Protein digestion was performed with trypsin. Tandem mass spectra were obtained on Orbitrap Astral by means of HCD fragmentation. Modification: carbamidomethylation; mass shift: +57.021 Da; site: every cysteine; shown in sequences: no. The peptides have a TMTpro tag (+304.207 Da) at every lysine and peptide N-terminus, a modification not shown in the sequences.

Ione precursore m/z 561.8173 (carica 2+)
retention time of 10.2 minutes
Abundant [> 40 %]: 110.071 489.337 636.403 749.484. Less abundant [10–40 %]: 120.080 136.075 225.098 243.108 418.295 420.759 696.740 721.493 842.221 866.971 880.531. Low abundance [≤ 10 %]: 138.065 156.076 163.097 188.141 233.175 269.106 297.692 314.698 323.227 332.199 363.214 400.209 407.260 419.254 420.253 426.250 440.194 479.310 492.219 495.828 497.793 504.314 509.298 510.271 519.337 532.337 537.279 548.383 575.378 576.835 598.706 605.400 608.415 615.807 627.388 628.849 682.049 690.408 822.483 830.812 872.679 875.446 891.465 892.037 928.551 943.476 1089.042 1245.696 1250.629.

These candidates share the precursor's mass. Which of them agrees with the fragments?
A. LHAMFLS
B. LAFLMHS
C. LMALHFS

LAFLMHS, candidate B.

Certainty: 95%
Marked peaks:
mz,ion
110.07,Imm-H
636.40,b3
749.48,b4
489.34,b2
243.11,y2
225.10,y2-H2O
880.53,b5
120.08,Imm-F
418.30,b1
721.49,a4
269.11,internal MH
509.30,b6(2+)
608.42,a3
332.20,internal AFL